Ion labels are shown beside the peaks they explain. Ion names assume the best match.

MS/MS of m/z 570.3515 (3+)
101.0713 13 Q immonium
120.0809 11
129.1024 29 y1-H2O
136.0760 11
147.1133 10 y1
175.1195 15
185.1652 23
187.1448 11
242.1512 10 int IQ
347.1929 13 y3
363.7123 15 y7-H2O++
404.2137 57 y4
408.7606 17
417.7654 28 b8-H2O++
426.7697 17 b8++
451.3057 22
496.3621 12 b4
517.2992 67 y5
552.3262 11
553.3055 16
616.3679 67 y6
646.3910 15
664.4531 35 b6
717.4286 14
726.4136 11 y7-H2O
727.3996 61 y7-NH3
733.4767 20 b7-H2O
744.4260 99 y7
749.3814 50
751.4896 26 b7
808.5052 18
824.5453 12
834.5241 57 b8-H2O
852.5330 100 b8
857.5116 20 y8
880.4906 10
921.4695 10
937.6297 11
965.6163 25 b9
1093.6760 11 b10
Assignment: LLRLPASTIQVIGAEK
Confidence in the match: 99%
PTMs: none | Monoisotopic mass: 1708.0247 Da | Bonds covered: 10 of 15 | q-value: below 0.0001 | Protein: RNA 2'-O-methyl modification protein (NOP5/NOP56) (MMP0596, Q6LZM8) | Protein positions: 276-291 | Precursor neutral mass: 1708.033 Da | Order not fixed by the main ion series: L1-L4, P5-A6, A14-E15

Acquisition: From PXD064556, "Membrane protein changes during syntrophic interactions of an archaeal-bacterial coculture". Species listed for the study: Nitratidesulfovibrio vulgaris str. Hildenborough and Methanococcus maripaludis S2. Sample details: treatment: monoculture; material: whole cells; medium: CCMA medium, anaerobic, 37 °C; time: stationary phase. The peptides result from digestion with trypsin. The fragmentation method was HCD, and the measurements were made on Orbitrap Exploris 480.